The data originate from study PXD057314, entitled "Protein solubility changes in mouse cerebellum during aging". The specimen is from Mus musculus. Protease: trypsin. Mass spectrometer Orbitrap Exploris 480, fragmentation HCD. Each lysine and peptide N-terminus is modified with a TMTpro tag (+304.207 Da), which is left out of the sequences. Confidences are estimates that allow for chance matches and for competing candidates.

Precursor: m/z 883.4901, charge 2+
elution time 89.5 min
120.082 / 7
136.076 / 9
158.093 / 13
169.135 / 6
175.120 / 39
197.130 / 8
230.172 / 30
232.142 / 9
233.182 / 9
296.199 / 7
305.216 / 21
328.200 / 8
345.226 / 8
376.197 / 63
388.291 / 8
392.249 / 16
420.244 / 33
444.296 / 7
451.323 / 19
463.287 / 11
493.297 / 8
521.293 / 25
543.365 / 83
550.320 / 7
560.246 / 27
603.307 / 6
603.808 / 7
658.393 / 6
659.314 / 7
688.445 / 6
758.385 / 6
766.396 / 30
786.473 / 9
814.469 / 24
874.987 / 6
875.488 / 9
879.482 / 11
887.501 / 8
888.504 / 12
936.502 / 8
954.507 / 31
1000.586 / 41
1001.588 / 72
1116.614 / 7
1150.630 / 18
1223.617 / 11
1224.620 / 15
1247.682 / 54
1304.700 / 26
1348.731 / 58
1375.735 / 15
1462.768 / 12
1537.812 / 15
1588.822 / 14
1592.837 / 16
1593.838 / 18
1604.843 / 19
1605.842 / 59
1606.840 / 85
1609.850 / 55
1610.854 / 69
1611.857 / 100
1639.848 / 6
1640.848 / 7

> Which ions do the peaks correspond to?
158.093 (y1-NH3) | 175.120 (y1) | 232.142 (y2) | 305.216 (intact tag) | 328.200 (y3-NH3) | 345.226 (y3) | 392.249 (b1) | 444.296 (y4) | 463.287 (b2) | 543.365 (y5) | 550.320 (b3) | 658.393 (y6) | 766.396 (b5) | 879.482 (b6) | 887.501 (y9) | 936.502 (b7) | 1000.586 (y10) | 1223.617 (b10) | 1224.620 (b10 M+1)

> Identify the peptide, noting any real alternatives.
* SASTDLGTADVVLGR (prob. 0.99)

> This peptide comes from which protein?
R3H domain-containing protein 2 (R3hdm2, Q80TM6), residues 921 to 935.

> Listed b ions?
b1, b2, b3, b5, b6, b7 and b10.

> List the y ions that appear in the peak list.
y1, y2, y3, y4, y5, y6, y9 and y10.

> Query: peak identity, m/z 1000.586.
The m/z 1000.586 peak is y10, meaning the last 10 residues (LGTADVVLGR), charge 1+.